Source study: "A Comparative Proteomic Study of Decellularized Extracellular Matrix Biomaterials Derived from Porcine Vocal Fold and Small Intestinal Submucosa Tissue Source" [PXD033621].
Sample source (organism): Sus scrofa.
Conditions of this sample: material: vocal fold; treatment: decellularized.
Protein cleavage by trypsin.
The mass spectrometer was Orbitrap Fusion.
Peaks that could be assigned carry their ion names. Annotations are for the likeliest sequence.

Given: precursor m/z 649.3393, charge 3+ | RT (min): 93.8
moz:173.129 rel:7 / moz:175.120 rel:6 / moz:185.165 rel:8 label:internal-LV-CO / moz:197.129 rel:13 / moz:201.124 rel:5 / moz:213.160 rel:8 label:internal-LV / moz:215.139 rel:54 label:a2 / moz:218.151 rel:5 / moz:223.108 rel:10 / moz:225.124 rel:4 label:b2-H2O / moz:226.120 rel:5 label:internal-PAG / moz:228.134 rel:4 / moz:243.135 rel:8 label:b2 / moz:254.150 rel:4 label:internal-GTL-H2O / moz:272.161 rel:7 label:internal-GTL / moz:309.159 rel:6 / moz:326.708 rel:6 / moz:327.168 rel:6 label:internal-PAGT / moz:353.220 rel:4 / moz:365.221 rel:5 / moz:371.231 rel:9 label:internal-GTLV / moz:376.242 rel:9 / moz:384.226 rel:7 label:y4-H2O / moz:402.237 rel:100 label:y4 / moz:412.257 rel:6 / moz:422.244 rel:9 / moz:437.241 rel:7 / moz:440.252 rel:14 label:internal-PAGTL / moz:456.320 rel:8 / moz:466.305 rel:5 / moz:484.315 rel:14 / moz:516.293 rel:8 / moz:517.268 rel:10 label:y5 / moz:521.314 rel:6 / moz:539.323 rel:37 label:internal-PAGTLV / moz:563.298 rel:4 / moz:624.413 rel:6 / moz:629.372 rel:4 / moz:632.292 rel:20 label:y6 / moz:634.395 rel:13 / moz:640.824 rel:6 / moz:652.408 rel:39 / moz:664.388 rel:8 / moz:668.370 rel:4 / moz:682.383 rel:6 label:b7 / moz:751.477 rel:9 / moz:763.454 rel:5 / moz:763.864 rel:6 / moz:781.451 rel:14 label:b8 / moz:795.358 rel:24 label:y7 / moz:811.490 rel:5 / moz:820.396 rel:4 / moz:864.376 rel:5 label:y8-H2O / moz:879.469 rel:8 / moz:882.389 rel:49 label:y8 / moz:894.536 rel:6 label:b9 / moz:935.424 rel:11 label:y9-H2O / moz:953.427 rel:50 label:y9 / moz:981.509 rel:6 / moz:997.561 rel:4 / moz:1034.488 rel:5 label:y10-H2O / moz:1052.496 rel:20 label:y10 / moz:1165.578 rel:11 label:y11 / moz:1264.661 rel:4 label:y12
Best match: EIPAGTLVLVASYDDPGTK
Confidence: 99%
Other contenders: none
Calculated monoisotopic mass: 1945.0044 Da
Intensity explained: 65%
Cleavages seen: 10 of 18
Precursor neutral mass: 1944.996 Da
Residues whose order the peaks leave open: E1-I2, P3-L7, P16-K19